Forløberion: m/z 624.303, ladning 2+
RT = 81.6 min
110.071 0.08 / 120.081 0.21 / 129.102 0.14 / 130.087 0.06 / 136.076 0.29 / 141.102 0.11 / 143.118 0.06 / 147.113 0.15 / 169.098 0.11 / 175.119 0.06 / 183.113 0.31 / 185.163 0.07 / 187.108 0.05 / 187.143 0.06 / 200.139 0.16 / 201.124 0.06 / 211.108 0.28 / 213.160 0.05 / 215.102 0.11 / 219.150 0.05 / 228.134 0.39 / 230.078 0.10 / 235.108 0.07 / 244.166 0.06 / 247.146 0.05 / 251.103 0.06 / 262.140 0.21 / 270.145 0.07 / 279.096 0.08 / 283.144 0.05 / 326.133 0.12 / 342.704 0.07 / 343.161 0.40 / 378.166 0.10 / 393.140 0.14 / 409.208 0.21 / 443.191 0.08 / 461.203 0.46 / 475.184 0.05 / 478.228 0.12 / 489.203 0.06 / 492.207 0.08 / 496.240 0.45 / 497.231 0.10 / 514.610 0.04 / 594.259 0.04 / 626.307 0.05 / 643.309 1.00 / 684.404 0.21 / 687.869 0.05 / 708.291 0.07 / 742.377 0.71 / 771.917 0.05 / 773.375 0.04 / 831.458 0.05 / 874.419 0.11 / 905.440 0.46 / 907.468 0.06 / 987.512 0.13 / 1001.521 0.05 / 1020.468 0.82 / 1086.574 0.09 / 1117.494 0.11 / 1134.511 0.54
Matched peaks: 120.08 imm. F | 129.10 y1-H2O | 130.09 y1-NH3 | 136.08 imm. Y | 147.11 y1 | 200.14 a2 | 211.11 b2-NH3 | 219.15 internal VF-CO | 228.13 b2 | 230.08 internal ND | 235.11 internal FS | 247.15 internal VF | 251.10 internal DY-CO | 262.14 y2 | 279.10 internal DY | 326.13 b3-NH3 | 343.16 b3 | 378.17 internal DYV | 393.14 internal NDY | 409.21 y3 | 478.23 y4-H2O | 489.20 b4-NH3 | 492.21 internal NDYV | 496.24 y4 | 643.31 y5 | 742.38 y6 | 905.44 y7 | 1020.47 y8 | 1117.49 y9-NH3 | 1134.51 y9
Rank 1: LNDYVFSFDK - 0.99
PTMs: none; Theoretical neutral mass: 1246.5870 Da; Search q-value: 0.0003; Taxon: Rattus norvegicus

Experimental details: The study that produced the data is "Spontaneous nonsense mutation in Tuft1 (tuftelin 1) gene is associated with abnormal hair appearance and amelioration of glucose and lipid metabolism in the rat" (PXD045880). Species: Rattus norvegicus. Sample details: strain: BXH6 recombinant inbred; material: liver; genotype: wild type. Digested with trypsin. The spectra come from Orbitrap Exploris 480, and fragmentation was by HCD.